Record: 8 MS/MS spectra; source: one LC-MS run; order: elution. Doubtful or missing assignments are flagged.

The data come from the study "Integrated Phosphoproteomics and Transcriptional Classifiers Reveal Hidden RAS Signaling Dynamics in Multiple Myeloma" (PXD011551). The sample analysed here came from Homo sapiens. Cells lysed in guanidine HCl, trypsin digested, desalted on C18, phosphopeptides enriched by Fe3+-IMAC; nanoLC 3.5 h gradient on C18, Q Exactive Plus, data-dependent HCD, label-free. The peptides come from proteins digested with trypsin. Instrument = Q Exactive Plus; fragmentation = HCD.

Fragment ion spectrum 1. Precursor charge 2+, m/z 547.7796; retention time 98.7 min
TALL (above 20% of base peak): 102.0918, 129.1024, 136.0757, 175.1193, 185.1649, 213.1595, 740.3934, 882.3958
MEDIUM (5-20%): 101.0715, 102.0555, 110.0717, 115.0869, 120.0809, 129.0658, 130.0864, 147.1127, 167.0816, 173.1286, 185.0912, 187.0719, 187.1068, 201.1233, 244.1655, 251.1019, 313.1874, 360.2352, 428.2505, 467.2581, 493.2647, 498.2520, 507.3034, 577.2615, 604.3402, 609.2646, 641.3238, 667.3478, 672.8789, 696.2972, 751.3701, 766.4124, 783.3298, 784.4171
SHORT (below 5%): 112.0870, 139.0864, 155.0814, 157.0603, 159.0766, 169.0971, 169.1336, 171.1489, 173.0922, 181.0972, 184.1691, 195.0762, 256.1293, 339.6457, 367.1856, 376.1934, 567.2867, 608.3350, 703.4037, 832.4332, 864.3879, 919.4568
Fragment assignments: y1-H2O (129.1024); y1-NH3 (130.0864); y1 (147.1127); a2 (185.1649); b2 (213.1595); y2 (244.1655); y3-H3PO4 (313.1874); y6-H2O++ (339.6457); y5 (609.2646); y6 (696.2972); y7 (783.3298); y8-H3PO4 (784.4171); y8-H2O (864.3879); y8 (882.3958)
Assignment: LVVSSPTS[Phospho]PK (95%)
Neutral mass: 1093.545 Da

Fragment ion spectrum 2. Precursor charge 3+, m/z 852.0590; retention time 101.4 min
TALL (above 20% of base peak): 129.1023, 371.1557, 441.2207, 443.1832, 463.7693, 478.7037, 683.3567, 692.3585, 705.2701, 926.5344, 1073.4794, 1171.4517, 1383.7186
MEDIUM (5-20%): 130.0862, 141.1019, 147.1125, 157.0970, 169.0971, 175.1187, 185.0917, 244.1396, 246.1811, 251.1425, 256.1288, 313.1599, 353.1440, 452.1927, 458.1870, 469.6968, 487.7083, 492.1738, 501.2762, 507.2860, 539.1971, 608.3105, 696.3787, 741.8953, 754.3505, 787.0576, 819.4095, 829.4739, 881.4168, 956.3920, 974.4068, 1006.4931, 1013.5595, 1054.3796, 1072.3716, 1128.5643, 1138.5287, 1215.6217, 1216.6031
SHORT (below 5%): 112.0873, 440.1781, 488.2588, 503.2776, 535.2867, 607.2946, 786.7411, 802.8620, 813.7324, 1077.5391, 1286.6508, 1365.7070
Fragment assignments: imm R-NH3 (112.0873); y1-H2O (129.1023); y1-NH3 (130.0862); PA-CO internal (141.1019); y1 (147.1125); SP-CO internal (157.0970); PA internal (169.0971); SP internal (185.0917); b2 (244.1396); y2 (246.1811); PAS internal (256.1288); b3-H3PO4 (313.1599); b6-H3PO4++ (353.1440); PASD internal (371.1557); b4-H3PO4 (441.2207); b8-H3PO4++ (452.1927); PASDS internal (458.1870); y8++ (463.7693); b9-H3PO4++ (487.7083); b8-H2O++ (492.1738); y4 (503.2776); y9++ (507.2860); b4 (539.1971); y11++ (608.3105); y13-H2O++ (683.3567); y13++ (692.3585); b6-H3PO4 (705.2701); y14++ (741.8953); p-H3PO4+++ (819.4095); y7 (829.4739); y8 (926.5344); b9-H3PO4 (974.4068); y9 (1013.5595); b9-H2O (1054.3796); b9 (1072.3716); b10-H3PO4 (1073.4794); b10 (1171.4517); y11 (1215.6217); y12 (1286.6508); y13-H2O (1365.7070); y13 (1383.7186)
Assignment: RSS[Phospho]QPS[Phospho]PTAVPASDSPPTKQEVK (75%); alternatively RS[Phospho]SQPS[Phospho]PTAVPASDSPPTKQEVK (20%)
The doubt is over which residue is modified.
Neutral mass: 2553.155 Da

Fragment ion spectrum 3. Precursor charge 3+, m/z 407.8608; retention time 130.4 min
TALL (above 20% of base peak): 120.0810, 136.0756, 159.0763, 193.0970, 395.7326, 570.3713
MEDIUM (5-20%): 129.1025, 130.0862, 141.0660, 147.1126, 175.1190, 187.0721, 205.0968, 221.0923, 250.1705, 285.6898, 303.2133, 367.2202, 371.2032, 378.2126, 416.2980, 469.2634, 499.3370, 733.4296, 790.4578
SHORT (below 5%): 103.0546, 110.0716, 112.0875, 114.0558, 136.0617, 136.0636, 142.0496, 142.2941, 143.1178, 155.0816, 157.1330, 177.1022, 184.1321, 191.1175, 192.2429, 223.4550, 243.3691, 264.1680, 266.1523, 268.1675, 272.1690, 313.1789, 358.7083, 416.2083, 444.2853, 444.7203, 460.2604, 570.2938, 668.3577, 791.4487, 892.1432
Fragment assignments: imm R-NH3 (112.0875); imm F (120.0810); imm Y (136.0756); a2 (159.0763); y1 (175.1190); FG-CO internal (177.1022); b2 (187.0721); GY-CO internal (193.0970); FG internal (205.0968); GY internal (221.0923); y4-H3PO4++ (250.1705); y5-H3PO4++ (285.6898); y2 (303.2133); y6-H3PO4++ (367.2202); y7-H3PO4++ (395.7326); y6++ (416.2083); y3 (416.2980); y7++ (444.7203); y8-H3PO4++ (469.2634); y4-H3PO4 (499.3370); y5-H3PO4 (570.3713); y5 (668.3577); y6-H3PO4 (733.4296); y7-H3PO4 (790.4578)
Assignment: DAFGYAT[Phospho]LKR (99%)
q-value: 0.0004
Neutral mass: 1220.561 Da

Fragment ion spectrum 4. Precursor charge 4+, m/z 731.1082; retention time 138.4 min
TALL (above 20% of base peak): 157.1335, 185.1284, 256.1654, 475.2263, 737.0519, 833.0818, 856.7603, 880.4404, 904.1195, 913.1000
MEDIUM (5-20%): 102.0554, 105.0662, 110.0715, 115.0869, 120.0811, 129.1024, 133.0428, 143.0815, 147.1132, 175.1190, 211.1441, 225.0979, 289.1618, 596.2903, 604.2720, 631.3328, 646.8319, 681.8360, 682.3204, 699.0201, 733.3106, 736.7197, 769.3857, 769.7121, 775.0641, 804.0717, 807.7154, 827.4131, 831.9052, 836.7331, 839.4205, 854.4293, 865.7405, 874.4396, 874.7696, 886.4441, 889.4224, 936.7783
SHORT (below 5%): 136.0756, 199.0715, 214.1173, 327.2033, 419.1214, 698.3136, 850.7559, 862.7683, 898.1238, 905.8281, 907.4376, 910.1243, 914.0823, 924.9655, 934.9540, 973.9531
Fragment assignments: imm E (102.0554); imm H (110.0715); imm Y (136.0756); a2 (157.1335); y1 (175.1190); b2 (185.1284); AAA internal (214.1173); b3 (256.1654); b4 (327.2033); y5 (631.3328); y12-H3PO4++ (646.8319); y20+++ (769.3857); y21+++ (807.7154); y16-H3PO4++ (831.9052); y22+++ (836.7331); y8-H3PO4 (854.4293); y23+++ (865.7405); b9-H2O (874.4396); y24+++ (889.4224); y25+++ (913.1000); y26+++ (936.7783)
Assignment: IAAASSDLYLRPGSEQPGRPGS[Phospho]HGYVR (80%)
Neutral mass: 2920.404 Da

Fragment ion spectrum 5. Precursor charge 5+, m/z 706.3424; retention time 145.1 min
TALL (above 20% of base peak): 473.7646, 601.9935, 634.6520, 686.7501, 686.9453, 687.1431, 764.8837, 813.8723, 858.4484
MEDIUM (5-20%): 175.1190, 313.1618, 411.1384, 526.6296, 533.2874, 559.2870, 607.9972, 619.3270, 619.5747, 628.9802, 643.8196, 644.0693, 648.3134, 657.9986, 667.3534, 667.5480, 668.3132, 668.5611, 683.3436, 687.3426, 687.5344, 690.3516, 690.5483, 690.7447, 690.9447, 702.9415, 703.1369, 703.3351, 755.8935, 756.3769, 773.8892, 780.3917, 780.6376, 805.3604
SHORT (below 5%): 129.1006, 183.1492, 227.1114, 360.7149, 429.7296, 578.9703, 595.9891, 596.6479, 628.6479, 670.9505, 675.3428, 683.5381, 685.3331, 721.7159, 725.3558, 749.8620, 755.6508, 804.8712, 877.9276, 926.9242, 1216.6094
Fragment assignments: y1 (175.1190); b2-NH3 (227.1114); b3-H3PO4 (313.1618); b3 (411.1384); y7++ (429.7296); y4 (533.2874); y13+++ (559.2870); y15+++ (634.6520); y5 (648.3134); p-H3PO4^5 (686.7501); p-H3PO4^5 13C (686.9453); p-H3PO4^5 13C2 (687.1431); y11-H2O++ (687.3426); p-NH3^5 (702.9415); p-NH3^5 13C (703.1369); p-NH3^5 13C2 (703.3351); b14-H3PO4++ (764.8837); b14-H2O++ (804.8712); b7-H2O (805.3604); b14++ (813.8723); y7 (858.4484); b16-H3PO4++ (877.9276); b16++ (926.9242)
Assignment: SRS[Phospho]PITTNHRPSPDPEQRPLRS[Phospho]PLDNMIR (75%); alternatively S[Phospho]RSPITTNHRPSPDPEQRPLRS[Phospho]PLDNMIR (10%)
The doubt is over which residue is modified.
Neutral mass: 3526.676 Da

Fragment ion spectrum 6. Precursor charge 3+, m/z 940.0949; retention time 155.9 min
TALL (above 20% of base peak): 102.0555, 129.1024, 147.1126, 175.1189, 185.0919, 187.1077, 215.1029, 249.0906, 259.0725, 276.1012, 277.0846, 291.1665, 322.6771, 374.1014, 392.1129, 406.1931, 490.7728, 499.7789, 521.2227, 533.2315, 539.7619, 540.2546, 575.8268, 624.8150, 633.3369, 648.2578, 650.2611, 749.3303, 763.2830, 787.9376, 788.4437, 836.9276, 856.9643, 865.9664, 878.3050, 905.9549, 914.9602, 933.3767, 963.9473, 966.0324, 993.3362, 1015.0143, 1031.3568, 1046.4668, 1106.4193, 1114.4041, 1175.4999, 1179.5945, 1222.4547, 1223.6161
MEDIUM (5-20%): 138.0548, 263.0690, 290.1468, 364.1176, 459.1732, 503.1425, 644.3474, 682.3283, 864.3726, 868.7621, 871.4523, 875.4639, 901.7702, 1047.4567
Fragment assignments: imm E (102.0555); y1 (175.1189); b3 (276.1012); y5++ (322.6771); y8-H3PO4++ (490.7728); y8++ (539.7619); y10-H3PO4++ (575.8268); y10++ (624.8150); y11-H3PO4++ (633.3369); y5 (644.3474); y11++ (682.3283); y14-H3PO4++ (787.9376); y14-H3PO4++ 13C (788.4437); y14++ (836.9276); y16-H3PO4++ (914.9602); y16++ (963.9473); y18-H3PO4++ (1015.0143)
Assignment: AGM[Oxidation]SSNQSISS[Phospho]PVLDAVPRT[Phospho]PSRER (85%)
Neutral mass: 2817.263 Da

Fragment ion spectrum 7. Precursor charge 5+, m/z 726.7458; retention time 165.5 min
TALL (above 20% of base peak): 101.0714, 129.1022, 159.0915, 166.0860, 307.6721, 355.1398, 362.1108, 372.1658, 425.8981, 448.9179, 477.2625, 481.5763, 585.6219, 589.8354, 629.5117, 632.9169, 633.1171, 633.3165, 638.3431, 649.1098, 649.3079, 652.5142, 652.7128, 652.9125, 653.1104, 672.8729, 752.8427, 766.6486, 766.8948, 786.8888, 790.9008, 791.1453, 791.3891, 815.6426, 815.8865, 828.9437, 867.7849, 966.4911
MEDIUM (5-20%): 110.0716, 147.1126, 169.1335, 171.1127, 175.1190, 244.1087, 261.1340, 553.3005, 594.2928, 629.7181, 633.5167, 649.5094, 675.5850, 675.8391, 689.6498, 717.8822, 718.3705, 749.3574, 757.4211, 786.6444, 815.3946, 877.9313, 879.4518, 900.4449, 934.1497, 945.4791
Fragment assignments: imm Q (101.0714); imm W (159.0915); y1 (175.1190); b2 (244.1087); y5++ (307.6721); b3-NH3 (355.1398); PPS[Phospho] internal (362.1108); b3 (372.1658); y8++ (477.2625); y12+++ (481.5763); y15+++ (585.6219); y10++ (589.8354); y29^5 (652.5142); y29^5 13C (652.7128); y29^5 13C2 (652.9125); y29^5 13C3 (653.1104); y12-H3PO4++ (672.8729); y15-H3PO4++ (828.9437); y15++ (877.9313); y24+++ (900.4449); y26+++ (966.4911)
Assignment: WGQPPS[Phospho]PTPVPRPPDADPNTPS[Phospho]PKPLEGRPER (55%); alternatively WGQPPSPT[Phospho]PVPRPPDADPNTPS[Phospho]PKPLEGRPER (30%)
The doubt is over which residue is modified.
Neutral mass: 3628.693 Da

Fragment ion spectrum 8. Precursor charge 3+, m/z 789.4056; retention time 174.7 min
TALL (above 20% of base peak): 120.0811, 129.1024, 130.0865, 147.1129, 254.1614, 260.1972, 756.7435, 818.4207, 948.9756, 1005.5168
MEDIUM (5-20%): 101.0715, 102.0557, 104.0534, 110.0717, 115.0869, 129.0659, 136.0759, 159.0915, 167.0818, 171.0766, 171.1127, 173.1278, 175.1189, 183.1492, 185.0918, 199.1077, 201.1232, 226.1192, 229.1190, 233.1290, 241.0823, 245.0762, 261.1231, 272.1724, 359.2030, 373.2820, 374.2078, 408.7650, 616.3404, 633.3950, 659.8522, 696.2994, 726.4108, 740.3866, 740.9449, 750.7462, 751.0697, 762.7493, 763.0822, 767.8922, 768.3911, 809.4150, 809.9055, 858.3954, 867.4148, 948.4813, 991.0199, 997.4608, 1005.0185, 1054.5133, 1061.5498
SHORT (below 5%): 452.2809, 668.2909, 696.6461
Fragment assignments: imm E (102.0557); y1-H2O (129.1024); y1-NH3 (130.0865); imm Y (136.0759); y1 (147.1129); TP-CO internal (171.1127); LS-CO internal (173.1278); TP internal (199.1077); LS internal (201.1232); PY-CO internal (233.1290); b2 (254.1614); y2 (260.1972); PY internal (261.1231); y3 (373.2820); PYL internal (374.2078); b7++ (408.7650); b8++ (452.2809); b11-H3PO4++ (616.3404); y5 (633.3950); b12-H3PO4++ (659.8522); p-H3PO4+++ (756.7435); b14-H3PO4++ (767.8922); b14-H3PO4++ 13C (768.3911); b15-H3PO4++ (818.4207); b15-H2O++ (858.3954); b15++ (867.4148); b17-H3PO4++ (948.4813); b17-H3PO4++ 13C (948.9756); b17++ (997.4608); b18-H3PO4++ (1005.0185); b18-H3PO4++ 13C (1005.5168)
Assignment: RPRPPVLSVC[Carbamidomethyl]S[Phospho]SSETPYLLK (85%); alternatively RPRPPVLSVC[Carbamidomethyl]SS[Phospho]SETPYLLK (5%)
The doubt is over which residue is modified.
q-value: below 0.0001
Neutral mass: 2365.195 Da